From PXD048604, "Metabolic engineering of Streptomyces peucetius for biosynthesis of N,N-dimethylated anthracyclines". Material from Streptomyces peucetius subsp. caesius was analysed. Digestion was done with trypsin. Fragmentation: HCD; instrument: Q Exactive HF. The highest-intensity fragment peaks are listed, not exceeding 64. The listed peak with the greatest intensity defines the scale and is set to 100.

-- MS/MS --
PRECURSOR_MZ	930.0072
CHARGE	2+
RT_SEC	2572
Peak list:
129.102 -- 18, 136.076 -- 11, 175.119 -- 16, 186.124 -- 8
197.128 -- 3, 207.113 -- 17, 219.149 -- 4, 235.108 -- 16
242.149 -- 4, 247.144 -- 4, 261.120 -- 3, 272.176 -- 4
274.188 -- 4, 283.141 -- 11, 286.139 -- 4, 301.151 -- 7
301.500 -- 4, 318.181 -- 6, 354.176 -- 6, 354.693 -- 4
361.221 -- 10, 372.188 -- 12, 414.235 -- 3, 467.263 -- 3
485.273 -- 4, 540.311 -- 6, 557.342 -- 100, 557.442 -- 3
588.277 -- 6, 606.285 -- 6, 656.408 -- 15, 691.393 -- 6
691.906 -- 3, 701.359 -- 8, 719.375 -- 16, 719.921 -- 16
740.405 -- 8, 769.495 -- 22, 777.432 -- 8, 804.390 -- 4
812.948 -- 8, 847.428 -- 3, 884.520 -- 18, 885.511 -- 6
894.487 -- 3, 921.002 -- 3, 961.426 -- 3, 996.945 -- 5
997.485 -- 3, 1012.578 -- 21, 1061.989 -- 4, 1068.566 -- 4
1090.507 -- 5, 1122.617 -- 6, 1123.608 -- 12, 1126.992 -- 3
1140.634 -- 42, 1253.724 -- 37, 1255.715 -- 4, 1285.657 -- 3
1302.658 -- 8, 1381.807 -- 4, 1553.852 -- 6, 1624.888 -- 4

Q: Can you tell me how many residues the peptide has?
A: It has 17 residues.

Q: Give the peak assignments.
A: 175.12 (y_1) | 274.19 (y_2) | 361.22 (y_3) | 557.34 (y_5) | 656.41 (y_6) | 769.50 (y_7) | 884.52 (y_8) | 1012.58 (y_9) | 1140.63 (y_10) | 1253.72 (y_11) | 1381.81 (y_12) | 719.92 (y_13²⁺) | 1553.85 (y_14) | 777.43 (y_14²⁺) | 1624.89 (y_15) | 812.95 (y_15²⁺) | 894.49 (y_16²⁺) | 235.11 (b_2) | 606.29 (b_6) | 719.38 (b_7) | 847.43 (b_8) | 1090.51 (b_10) | 1302.66 (b_12) | 540.31 (y_5-NH3) | 1122.62 (y_10-H2O) | 1123.61 (y_10-NH3) | 588.28 (b_6-H2O) | 701.36 (b_7-H2O) | 1285.66 (b_12-NH3) | 207.11 (a_2) | 921.00 (prec-H2O²⁺) | 186.12 (GK internal) | 197.13 (VP internal) | 242.15 (IQ internal) | 301.15 (DGK internal) | 372.19 (ADGK internal) | 414.24 (DGKI internal) | 136.08 (imm Y)

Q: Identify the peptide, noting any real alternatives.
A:
- AYADGKIQQDLVPVSVR (very high, 99%)

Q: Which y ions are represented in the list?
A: y1, y2, y3, y5, y6, y7, y8, y9, y10, y11, y12, y13, y14, y15 and y16.

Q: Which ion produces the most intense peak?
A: The signal at m/z 557.342 is annotated y_5: the last 5 residues (PVSVR), charge 1+.

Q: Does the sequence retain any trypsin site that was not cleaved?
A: No cut occurred after K6, so the count is 1.